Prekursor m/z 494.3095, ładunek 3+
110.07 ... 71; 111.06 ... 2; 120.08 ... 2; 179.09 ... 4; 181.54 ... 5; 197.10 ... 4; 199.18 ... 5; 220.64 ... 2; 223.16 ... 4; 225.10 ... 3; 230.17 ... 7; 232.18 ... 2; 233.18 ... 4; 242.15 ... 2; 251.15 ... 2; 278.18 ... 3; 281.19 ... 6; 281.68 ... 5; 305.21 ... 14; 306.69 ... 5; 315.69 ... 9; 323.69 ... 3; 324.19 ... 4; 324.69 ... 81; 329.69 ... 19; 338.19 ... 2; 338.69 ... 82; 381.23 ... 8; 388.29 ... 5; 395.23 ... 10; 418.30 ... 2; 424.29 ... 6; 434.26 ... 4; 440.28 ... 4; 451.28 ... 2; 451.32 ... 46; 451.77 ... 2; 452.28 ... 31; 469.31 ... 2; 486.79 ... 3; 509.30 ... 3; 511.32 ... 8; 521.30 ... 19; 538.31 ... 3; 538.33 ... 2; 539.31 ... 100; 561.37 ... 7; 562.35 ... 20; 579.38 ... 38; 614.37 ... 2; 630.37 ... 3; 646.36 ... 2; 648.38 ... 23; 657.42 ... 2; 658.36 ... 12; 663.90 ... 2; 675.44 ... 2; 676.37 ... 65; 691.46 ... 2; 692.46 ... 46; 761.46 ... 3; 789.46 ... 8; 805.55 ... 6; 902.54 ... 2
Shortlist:
- (tmtpro)-FSHILQK(tmtpro) (prob. 0.99)
PTMs: a TMTpro tag on the N-terminus and a TMTpro tag on K7; Error: +0.5 ppm; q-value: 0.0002
Assignments: 539.31 = b2; 338.69 = b3 2+; 110.07 = imm H; 676.37 = b3; 451.32 = y1; 692.46 = y3; 579.38 = y2; 452.28 = b1; 648.38 = a3; 562.35 = y2-NH3; 329.69 = b3-H2O 2+; 521.30 = b2-H2O; 305.21 = whole tag; 658.36 = b3-H2O; 395.23 = b4 2+; 789.46 = b4; 511.32 = a2; 561.37 = y2-H2O; 805.55 = y4; 424.29 = a1; 281.68 = y2-NH3 2+; 197.10 = internal-SH-CO; 223.16 = internal-HI-CO; 761.46 = a4; 225.10 = internal-SH; 120.08 = imm F; 902.54 = b5; 251.15 = internal-HI; 451.77 = b5 2+; 242.15 = internal-LQ; 675.44 = y3-NH3

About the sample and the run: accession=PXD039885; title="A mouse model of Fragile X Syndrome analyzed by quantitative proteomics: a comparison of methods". Taxon: Mus musculus. Conditions of this sample: material: cerebellum; tmt mix: wild type and Fmr1 knockout. The proteins underwent trypsin digestion. Mass spectrometer: Orbitrap Eclipse. Fragmentation method: HCD.